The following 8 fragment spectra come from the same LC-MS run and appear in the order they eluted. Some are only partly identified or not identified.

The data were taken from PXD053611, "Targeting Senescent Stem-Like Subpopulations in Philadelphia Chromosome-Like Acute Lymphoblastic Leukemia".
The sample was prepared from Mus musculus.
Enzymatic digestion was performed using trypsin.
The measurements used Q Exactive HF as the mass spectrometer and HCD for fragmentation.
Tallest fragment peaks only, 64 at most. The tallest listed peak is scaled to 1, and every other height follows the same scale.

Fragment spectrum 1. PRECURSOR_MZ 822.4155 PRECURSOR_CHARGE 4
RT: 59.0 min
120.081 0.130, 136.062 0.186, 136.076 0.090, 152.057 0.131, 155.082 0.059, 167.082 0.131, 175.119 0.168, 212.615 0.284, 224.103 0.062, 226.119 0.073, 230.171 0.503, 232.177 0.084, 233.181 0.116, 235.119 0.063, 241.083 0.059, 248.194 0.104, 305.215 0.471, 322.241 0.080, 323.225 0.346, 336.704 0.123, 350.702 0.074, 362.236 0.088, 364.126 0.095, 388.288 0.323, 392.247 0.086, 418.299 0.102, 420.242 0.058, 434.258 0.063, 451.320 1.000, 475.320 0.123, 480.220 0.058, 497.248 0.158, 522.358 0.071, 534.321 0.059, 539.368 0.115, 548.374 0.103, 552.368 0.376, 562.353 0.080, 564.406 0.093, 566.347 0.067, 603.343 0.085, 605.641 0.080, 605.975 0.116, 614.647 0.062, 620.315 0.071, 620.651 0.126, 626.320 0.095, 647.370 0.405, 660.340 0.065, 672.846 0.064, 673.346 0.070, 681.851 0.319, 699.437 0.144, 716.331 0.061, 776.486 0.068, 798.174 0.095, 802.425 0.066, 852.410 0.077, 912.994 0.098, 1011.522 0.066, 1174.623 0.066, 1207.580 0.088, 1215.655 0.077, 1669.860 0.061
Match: [TMTpro]-GLGDQSSSRTS[Phospho]PGRADLPGSSSTFTK[TMTpro] isolated at M+2 (confidence 40%) / [TMTpro]-GLGDQS[Phospho]SSRTSPGRADLPGSSSTFTK[TMTpro] isolated at M+2 (confidence 25%) / [TMTpro]-GLGDQSS[Phospho]SRTSPGRADLPGSSSTFTK[TMTpro] isolated at M+2 (confidence 10%) / [TMTpro]-GLGDQSSS[Phospho]RTSPGRADLPGSSSTFTK[TMTpro] isolated at M+2 (confidence 5%)
Protein: Sorbin and SH3 domain-containing protein 2 (Sorbs2, Q3UTJ2)
Peaks accounted for (top candidate):
  120.08 F immonium
  305.22 intact tag
  362.24 b1
  451.32 y1
  475.32 b2
  497.25 int(PGRAD)
  552.37 y2
  647.37 b4
  681.85 b11-H3PO4²⁺
  699.44 y3
  912.99 y15²⁺
  1174.62 b9-H2O
  1215.66 y9

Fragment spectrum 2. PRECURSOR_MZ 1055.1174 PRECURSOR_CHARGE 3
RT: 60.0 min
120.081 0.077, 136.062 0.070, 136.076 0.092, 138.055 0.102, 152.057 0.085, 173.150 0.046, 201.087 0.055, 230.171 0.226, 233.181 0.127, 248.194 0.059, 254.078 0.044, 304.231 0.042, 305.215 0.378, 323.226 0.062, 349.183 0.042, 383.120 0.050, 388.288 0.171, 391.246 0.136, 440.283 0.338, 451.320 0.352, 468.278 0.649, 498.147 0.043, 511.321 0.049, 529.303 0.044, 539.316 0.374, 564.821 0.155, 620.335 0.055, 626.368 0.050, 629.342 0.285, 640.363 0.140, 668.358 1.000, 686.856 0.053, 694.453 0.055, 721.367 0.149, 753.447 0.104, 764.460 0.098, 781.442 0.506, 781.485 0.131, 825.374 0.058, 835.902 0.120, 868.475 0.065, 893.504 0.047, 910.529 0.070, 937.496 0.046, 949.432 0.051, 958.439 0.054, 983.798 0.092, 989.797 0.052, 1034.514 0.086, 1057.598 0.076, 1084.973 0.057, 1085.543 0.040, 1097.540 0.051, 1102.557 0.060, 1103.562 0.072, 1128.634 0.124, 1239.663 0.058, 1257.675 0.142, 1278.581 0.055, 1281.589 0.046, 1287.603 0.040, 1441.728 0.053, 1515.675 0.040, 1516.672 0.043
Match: [TMTpro]-YAEISS[Phospho]DEDNDS[Phospho]DEAFESSRK[TMTpro] isolated at M+1 (confidence 95%)
Bond coverage: 13 of 20
Protein: Nipped-B-like protein (Nipbl, Q6KCD5)
Residues whose order the peaks leave open: S6-S12, S19-R20
Peaks accounted for:
  120.08 F immonium
  136.08 Y immonium
  201.09 int(AE)
  305.22 intact tag
  391.25 y4²⁺
  440.28 a1
  451.32 y1
  468.28 b1
  511.32 a2
  529.30 y6²⁺
  539.32 b2
  564.82 y7²⁺
  620.34 y8-H2O²⁺
  629.34 y8²⁺
  640.36 a3
  668.36 b3
  686.86 y9²⁺
  694.45 y3
  721.37 y10-H3PO4²⁺
  753.45 a4
  764.46 y4-NH3
  781.44 b4
  781.49 y4
  835.90 y12-H3PO4²⁺
  868.48 b5
  893.50 y5-NH3
  910.53 y5
  937.50 b6-H3PO4
  1057.60 y6
  1128.63 y7
  1239.66 y8-H2O
  1257.68 y8
  1441.73 y10-H3PO4

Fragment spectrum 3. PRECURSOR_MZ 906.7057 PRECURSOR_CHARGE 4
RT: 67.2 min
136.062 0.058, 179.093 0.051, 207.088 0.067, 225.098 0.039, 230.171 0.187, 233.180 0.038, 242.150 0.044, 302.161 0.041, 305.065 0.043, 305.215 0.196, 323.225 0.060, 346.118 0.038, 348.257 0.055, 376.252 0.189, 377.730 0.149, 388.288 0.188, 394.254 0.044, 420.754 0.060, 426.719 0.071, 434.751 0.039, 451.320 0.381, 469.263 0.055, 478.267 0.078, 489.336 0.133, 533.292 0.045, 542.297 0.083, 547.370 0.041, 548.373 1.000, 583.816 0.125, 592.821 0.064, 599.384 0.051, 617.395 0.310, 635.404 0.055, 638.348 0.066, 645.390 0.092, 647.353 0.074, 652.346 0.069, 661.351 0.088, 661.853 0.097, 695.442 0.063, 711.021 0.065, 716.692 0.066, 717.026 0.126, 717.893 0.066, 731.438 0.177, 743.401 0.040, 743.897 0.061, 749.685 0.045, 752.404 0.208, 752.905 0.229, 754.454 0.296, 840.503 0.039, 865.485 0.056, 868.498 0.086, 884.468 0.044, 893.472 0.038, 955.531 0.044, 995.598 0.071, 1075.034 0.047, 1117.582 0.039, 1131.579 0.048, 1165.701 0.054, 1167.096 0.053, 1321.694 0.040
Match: [+304.2071]-AIQNHSQTHLS[+79.9663]PTTC[+58.0055]QGIAVLQHS[+79.9663]PK[+304.2071] isolated at M+1 (confidence 85%)
Protein: Hemogen (Hemgn, Q9ERZ0)
Peaks accounted for:
  207.09 int(HS-H2O)
  225.10 int(HS)
  242.15 int(IQ)
  305.07 int(HS[+79.9663])
  305.22 intact tag
  348.26 a1
  376.25 b1
  377.73 y4-H3PO4²⁺
  426.72 y4²⁺
  434.75 b5²⁺
  451.32 y1
  469.26 b6-H2O²⁺
  478.27 b6²⁺
  489.34 b2
  533.29 b7-H2O²⁺
  542.30 b7²⁺
  548.37 y2
  583.82 b8-H2O²⁺
  592.82 b8²⁺
  599.38 b3-H2O
  617.40 b3
  652.35 b9-H2O²⁺
  661.35 b9²⁺
  661.85 b9²⁺ M+1
  717.89 b10²⁺
  731.44 b4
  749.69 b17³⁺
  752.40 b11-H3PO4²⁺
  752.91 b11-H3PO4²⁺ M+1
  754.45 y4-H3PO4
  840.50 a5
  868.50 b5
  955.53 b6
  995.60 y6-H3PO4
  1075.03 b17-H3PO4²⁺
  1165.70 y8-H3PO4
  1167.10 b19-H3PO4²⁺
  1321.69 b9

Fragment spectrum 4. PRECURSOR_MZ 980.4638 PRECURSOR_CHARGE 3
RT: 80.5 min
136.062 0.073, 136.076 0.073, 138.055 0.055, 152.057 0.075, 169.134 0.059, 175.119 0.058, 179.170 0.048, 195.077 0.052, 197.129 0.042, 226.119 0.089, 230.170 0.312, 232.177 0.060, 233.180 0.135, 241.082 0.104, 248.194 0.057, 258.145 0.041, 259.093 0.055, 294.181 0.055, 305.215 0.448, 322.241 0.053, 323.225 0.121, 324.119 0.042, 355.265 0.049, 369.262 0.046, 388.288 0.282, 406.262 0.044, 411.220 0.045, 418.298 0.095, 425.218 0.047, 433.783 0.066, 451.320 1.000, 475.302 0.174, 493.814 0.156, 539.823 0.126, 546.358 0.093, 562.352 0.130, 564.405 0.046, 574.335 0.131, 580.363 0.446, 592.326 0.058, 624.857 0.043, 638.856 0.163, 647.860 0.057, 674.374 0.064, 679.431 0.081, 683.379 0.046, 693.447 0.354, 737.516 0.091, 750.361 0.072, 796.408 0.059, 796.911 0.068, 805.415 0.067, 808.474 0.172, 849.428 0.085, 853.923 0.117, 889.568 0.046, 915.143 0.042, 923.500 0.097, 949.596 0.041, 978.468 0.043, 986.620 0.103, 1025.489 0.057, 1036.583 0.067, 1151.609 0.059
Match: [TMTpro]-SSSDS[Phospho]VEEETVDSDTPPVLEK[TMTpro] isolated at M+1 (confidence 35%) / [TMTpro]-SSS[Phospho]DSVEEETVDSDTPPVLEK[TMTpro] isolated at M+1 (confidence 25%) / [TMTpro]-SS[Phospho]SDSVEEETVDSDTPPVLEK[TMTpro] isolated at M+1 (confidence 20%) / [TMTpro]-S[Phospho]SSDSVEEETVDSDTPPVLEK[TMTpro] isolated at M+1 (confidence 10%)
Protein: MKIAA3013 protein (Scaf11, Q6ZPE9)
Peaks accounted for (top candidate):
  294.18 int(PPV)
  305.22 intact tag
  451.32 y1
  493.81 y6²⁺
  562.35 y2-H2O
  580.36 y2
  693.45 y3
  750.36 b5-H3PO4
  849.43 b6-H3PO4
  889.57 y5
  978.47 b7-H3PO4
  986.62 y6

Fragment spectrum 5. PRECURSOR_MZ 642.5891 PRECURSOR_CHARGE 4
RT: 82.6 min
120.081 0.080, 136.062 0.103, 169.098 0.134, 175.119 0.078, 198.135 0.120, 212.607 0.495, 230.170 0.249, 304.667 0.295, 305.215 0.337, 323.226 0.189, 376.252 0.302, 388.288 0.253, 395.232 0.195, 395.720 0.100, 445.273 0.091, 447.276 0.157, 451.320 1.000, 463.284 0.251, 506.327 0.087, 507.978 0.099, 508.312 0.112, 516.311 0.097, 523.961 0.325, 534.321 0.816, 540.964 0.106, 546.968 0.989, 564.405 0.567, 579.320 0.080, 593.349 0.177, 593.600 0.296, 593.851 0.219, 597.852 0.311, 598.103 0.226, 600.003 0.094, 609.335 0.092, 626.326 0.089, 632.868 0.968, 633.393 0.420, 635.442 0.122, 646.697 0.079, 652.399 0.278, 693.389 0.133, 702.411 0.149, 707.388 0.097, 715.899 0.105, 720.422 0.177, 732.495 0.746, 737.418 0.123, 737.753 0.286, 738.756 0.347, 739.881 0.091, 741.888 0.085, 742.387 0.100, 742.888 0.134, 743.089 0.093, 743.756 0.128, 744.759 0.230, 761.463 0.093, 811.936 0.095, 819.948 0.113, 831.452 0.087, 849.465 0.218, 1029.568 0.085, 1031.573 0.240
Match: no confident match

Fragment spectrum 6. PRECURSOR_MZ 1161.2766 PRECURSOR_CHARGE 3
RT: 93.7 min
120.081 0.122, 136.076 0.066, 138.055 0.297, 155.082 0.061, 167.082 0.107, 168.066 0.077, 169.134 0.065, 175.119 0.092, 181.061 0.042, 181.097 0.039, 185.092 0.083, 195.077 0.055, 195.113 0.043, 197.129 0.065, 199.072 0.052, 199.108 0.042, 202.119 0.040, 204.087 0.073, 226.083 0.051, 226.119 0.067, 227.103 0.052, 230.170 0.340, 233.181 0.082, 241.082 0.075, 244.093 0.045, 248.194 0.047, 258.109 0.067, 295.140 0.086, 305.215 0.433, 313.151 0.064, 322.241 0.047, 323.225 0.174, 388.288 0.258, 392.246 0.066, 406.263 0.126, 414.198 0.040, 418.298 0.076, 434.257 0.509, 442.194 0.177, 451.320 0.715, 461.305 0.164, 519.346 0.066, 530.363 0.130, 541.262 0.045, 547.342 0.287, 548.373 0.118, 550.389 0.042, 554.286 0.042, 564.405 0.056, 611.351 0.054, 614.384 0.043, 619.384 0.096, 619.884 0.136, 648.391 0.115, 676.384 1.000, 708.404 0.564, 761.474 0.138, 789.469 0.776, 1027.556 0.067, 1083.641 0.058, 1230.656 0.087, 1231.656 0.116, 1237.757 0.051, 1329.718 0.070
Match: [+304.2071]-ELELPSQEVPSFQGTES[+79.9663]PK[+304.2071]PC[+58.0055]K[+304.2071] isolated at M+1 (confidence 55%) / [+304.2071]-ELELPSQEVPS[+79.9663]FQGTESPK[+304.2071]PC[+58.0055]K[+304.2071] isolated at M+1 (confidence 10%) / [+304.2071]-ELELPSQEVPSFQGT[+79.9663]ESPK[+304.2071]PC[+58.0055]K[+304.2071] isolated at M+1 (confidence 10%)
Peaks accounted for (top candidate):
  120.08 F immonium
  167.08 int(PS-H2O)
  169.13 int(VP-CO)
  185.09 int(PS)
  197.13 int(VP)
  258.11 int(QE)
  295.14 int(PSQ-H2O)
  305.22 intact tag
  313.15 int(PSQ)
  406.26 a1
  434.26 b1
  442.19 int(PSQE)
  451.32 y1
  519.35 a2
  530.36 int(PK[+304.2071])
  541.26 int(PSQEV)
  547.34 b2
  648.39 a3
  676.38 b3
  761.47 a4
  789.47 b4
  1027.56 y13-H3PO4²⁺
  1230.66 b8
  1231.66 b8 M+1
  1329.72 b9

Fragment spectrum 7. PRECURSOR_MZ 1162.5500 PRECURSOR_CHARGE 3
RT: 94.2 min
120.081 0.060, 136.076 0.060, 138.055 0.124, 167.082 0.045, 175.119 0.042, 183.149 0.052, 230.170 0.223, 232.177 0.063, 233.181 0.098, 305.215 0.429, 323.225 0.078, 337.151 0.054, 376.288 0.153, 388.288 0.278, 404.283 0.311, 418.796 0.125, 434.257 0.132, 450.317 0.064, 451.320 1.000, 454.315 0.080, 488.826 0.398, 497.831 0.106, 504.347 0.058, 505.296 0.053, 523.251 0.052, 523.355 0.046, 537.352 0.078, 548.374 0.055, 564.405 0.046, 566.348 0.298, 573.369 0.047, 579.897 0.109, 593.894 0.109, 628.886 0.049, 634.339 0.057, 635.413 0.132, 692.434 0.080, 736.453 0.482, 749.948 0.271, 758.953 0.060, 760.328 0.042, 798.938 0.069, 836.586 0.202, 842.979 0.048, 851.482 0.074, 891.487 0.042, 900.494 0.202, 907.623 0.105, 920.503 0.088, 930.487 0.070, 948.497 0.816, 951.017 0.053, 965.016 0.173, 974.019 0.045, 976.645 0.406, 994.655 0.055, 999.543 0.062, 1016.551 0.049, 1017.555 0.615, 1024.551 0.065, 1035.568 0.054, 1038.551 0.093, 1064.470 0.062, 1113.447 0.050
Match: [TMTpro]-VK[TMTpro]AS[Phospho]PIT[Phospho]NDGEDEFVPS[Phospho]DGLDK[TMTpro] (confidence 95%)
Bond coverage: 7 of 21
Protein: DNA topoisomerase 2-beta (Top2b, Q64511)
Residues whose order the peaks leave open: S4-S17, G19-L20
Peaks accounted for:
  120.08 F immonium
  305.22 intact tag
  376.29 a1
  404.28 b1
  418.80 b2²⁺
  451.32 y1
  454.32 b3²⁺
  488.83 b4-H3PO4²⁺
  504.35 int(K[TMTpro]A)
  537.35 b5-H3PO4²⁺
  566.35 y2
  593.89 b6-H3PO4²⁺
  736.45 y4
  798.94 b9-H3PO4²⁺
  836.59 b2
  851.48 y5
  907.62 b3
  920.50 y6-H3PO4
  976.65 b4-H3PO4
  1017.56 y7-H3PO4

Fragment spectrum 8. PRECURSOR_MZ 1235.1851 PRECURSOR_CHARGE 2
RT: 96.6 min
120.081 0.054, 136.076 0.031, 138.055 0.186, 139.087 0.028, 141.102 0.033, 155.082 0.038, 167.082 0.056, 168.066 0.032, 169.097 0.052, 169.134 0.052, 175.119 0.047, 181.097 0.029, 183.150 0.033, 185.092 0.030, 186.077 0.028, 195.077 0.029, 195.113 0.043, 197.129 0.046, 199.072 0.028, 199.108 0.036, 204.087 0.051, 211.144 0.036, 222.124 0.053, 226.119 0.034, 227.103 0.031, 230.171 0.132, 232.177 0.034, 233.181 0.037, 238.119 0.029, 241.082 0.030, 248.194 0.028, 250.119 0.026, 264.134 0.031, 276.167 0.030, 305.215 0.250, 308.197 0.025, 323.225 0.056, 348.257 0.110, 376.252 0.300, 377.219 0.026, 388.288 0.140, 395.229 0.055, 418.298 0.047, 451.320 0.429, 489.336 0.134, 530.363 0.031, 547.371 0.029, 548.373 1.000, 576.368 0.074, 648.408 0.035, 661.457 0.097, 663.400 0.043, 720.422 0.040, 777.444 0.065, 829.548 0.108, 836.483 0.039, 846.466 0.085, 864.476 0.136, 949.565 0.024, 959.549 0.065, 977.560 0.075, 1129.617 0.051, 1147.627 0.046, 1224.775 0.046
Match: [TMTpro]-ALSSGGSITS[Phospho]PPLSPALPK[TMTpro] isolated at M+1 (confidence 65%) / [TMTpro]-ALSSGGSITSPPLS[Phospho]PALPK[TMTpro] isolated at M+1 (confidence 25%) / [TMTpro]-ALSSGGSIT[Phospho]SPPLSPALPK[TMTpro] isolated at M+1 (confidence 5%)
Protein: GRB10-interacting GYF protein 2 (Gigyf2, Q6Y7W8)
Peaks accounted for (top candidate):
  141.10 int(PA-CO)
  167.08 int(SP-H2O)
  169.10 int(PA)
  183.15 int(PL-CO)
  185.09 int(SP)
  195.11 int(PP)
  211.14 int(PL)
  305.22 intact tag
  308.20 int(PPL)
  348.26 a1
  376.25 b1
  395.23 int(PPLS)
  451.32 y1
  489.34 b2
  530.36 y2-H2O
  548.37 y2
  576.37 b3
  661.46 y3
  663.40 b4
  720.42 b5
  777.44 b6
  829.55 y5
  836.48 a7
  846.47 y13²⁺
  864.48 b7
  949.57 a8
  959.55 b8-H2O
  977.56 b8
  1147.63 b10-H3PO4